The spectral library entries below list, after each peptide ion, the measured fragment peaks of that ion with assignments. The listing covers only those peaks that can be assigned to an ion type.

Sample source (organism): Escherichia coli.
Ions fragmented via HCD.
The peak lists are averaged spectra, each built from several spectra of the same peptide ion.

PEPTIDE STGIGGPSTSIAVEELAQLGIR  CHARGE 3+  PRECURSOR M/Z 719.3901
171.077 96 b_2-18
175.119 394 y_1
189.087 107 b_2
200.103 103 int AQ
201.123 148 int SI
228.098 223 b_3-18
229.118 181 int VE
241.082 94 int EE-18
242.149 97 int QL
246.108 121 b_3
259.092 196 int EE
288.203 162 y_2
300.155 87 int AVE
331.197 157 a_4
345.224 521 y_3
358.162 84 int VEE
359.192 87 b_4
458.308 359 y_4
569.341 98 y_5-17
586.367 492 y_5
657.404 999 y_6
770.490 468 y_7
827.388 138 b_10-18
845.396 102 b_10
899.530 572 y_8
940.475 100 b_11-18
958.480 121 b_11
1011.515 158 b_12-18
1028.572 560 y_9
1127.646 255 y_10
1198.672 212 y_11
1386.666 87 b_15
Confidence: high, 99%

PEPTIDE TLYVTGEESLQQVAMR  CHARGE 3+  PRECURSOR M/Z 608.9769
136.076 740 immonium Y
175.119 650 y_1
187.071 136 int GE
187.144 999 a_2
215.139 580 b_2
242.150 187 int LQ
306.159 196 y_2
377.196 539 y_3
476.265 388 y_4
604.323 557 y_5
715.357 200 y_6-17
732.381 555 y_6
932.500 145 y_8
Confidence: high, 99%

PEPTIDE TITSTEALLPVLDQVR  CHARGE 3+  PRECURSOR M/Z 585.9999
175.119 77 y_1
187.144 348 a_2
197.128 121 b_2-18
201.087 27 int EA
201.123 45 int LD-28
215.139 104 b_2
229.118 41 int LD
302.134 35 int TEA
402.246 130 y_3
413.743 233 y_7^2+
517.273 116 y_4
615.297 35 b_6-18
630.357 355 y_5
686.335 142 b_7-18
704.345 71 b_7
729.426 157 y_6
799.420 65 b_8-18
809.452 31 y_7-17
817.430 28 b_8
826.478 999 y_7
939.563 76 y_8
1052.645 32 y_9
Confidence: high, 99%

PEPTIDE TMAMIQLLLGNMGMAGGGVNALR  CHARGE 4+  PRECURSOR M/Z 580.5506
175.119 279 y_1
205.101 229 a_2
233.096 253 b_2
304.133 258 b_3
435.175 188 b_4
473.283 656 y_4
629.366 144 y_6
676.317 204 b_6
686.394 389 y_7
743.416 999 y_8
789.406 287 b_7
814.456 871 y_9
945.491 181 y_10
1002.521 503 y_11
Confidence: high, 99%

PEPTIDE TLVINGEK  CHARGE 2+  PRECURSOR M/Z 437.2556
129.103 99 y_1-18
130.087 59 y_1-17
147.113 89 y_1
172.072 49 int NG
187.144 999 a_2
215.139 201 b_2
228.135 49 int IN
258.144 29 y_2-18
276.155 22 y_2
301.114 62 int NGE
333.177 106 y_3
430.194 76 y_4-17
447.220 183 y_4
543.276 31 y_5-17
560.304 205 y_5
642.347 31 y_6-17
659.372 332 y_6
772.453 23 y_7
Confidence: high, 99%